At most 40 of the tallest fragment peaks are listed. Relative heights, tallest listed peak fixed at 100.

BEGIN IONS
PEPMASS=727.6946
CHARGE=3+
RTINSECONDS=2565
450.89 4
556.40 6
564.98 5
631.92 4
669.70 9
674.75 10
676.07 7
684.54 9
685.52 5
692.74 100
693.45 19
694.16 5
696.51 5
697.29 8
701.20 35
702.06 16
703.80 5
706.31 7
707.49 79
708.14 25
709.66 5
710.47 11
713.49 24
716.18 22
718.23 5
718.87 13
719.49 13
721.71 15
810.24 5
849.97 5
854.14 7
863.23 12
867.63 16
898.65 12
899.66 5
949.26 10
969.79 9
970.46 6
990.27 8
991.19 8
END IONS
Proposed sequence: [+43.0058]-LQTASDESYKDPTNIQLSK (confidence 0.35)
Neutral mass: 2180.062 Da
Peaks accounted for: y8^2 (450.89) | y12^2 (697.29) | y15^2 +SDE (863.23) | y16^2 +A (898.65) | y17^2 +T (949.26) | parent-H2O^3 (721.71)

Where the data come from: The biological source of the sample is Mus musculus. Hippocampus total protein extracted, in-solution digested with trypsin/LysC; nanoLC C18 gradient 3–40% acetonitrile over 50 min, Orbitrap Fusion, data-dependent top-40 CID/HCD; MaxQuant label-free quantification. The digestion used trypsin. Acquisition: CID on Orbitrap Fusion ETD. Expect fragment mass errors of up to 0.5 m/z.